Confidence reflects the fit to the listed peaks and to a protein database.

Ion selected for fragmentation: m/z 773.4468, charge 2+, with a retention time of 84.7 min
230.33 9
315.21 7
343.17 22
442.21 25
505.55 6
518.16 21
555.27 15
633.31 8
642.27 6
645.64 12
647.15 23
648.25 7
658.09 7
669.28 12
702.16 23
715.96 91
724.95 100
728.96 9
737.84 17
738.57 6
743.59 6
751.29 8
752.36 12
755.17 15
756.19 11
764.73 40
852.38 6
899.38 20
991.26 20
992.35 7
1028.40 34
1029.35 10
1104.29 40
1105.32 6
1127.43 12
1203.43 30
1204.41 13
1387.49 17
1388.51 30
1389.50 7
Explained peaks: 518.16 -> y4, 647.15 -> y5 +E, 991.26 -> y8 +NTE, 1104.29 -> y9 +I, 1203.43 -> y10 +V, 343.17 -> b1 +[+229.1629]-L, 442.21 -> b2 +V, 555.27 -> b3 +I, 669.28 -> b4 +N, 899.38 -> b6 +TE, 1028.40 -> b7 +E, 1127.43 -> b8 +V, 715.96 -> b10++ +FR, 752.36 -> b5-H2O, 648.25 -> y5 13C, 992.35 -> y8 13C, 1029.35 -> b7 13C, 1105.32 -> y9 13C, 1204.41 -> y10 13C
Suggested sequence: [+229.1629]-LVINTEEVFRP
Assignment confidence: secure, 99%
Matched intensity: 54%
Protein: DNA-dependent protein kinase catalytic subunit (PRKDC, P78527)
Observed mass: 1544.879 Da
Peptide ends: one end was not made by the enzyme
Order not shown by the fragments: T5-E6, F9-R10

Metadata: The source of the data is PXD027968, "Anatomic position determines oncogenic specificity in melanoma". Origin (species): Homo sapiens. Experimental condition: strain: WM3918; material: melanoma cells; genotype: CRKL overexpression; extract: anti-V5 immunoprecipitation; multiplexed groups: V5-tagged CRKL bait (6 replicates) and untagged CRKL control (5 replicates). Proteins were proteolysed with trypsin. Acquisition details: instrument Orbitrap Fusion Lumos, fragmentation CID. Fragments were measured at unit resolution, so match them within 0.5 m/z.